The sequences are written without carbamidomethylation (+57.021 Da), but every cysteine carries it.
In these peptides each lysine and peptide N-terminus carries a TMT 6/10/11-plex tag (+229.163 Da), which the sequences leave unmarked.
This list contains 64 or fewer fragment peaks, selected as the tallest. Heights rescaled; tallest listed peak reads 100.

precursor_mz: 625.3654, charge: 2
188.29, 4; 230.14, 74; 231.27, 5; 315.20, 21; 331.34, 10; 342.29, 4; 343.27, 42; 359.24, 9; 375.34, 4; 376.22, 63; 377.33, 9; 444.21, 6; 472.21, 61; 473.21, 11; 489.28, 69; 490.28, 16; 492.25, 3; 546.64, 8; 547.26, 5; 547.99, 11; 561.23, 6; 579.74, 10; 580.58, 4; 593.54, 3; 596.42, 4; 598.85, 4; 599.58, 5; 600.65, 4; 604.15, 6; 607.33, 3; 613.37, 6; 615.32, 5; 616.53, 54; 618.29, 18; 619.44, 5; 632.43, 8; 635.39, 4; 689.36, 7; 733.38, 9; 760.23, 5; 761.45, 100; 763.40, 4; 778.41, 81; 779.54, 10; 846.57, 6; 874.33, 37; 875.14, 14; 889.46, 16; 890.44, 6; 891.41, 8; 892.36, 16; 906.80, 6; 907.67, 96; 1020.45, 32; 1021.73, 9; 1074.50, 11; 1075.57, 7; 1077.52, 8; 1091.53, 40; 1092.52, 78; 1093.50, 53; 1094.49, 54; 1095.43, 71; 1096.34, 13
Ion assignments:
376.22: y1
489.28: y2
618.29: y3
689.36: y4
891.41: y6
359.24: b1
561.23: b3
632.43: b4
761.45: b5
874.33: b6
472.21: b2-H2O
331.34: a1
733.38: a5
616.53: prec-H2O++
377.33: y1 iso1
473.21: b2-H2O iso1
619.44: y3 iso1
875.14: b6 iso1
Putative peptide: EMAAELK (prob. 50%); EMAAEIK (prob. 50%)
These differ only by I and L, which have the same mass.
Measured neutral mass: 1248.716 Da

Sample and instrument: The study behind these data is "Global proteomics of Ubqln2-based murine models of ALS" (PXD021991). Species in the dataset: Homo sapiens and Mus musculus. Conditions of this sample: material: hippocampus; tmt channels: Ubqln2 knockout and wild type littermates mixed; method: TMT10-plex SPS-MS3, Orbitrap Fusion; fraction: 2. The peptides come from proteins digested with trypsin. Peptide fragmentation: CID. Low-resolution MS/MS; allow 0.5 m/z on fragment masses.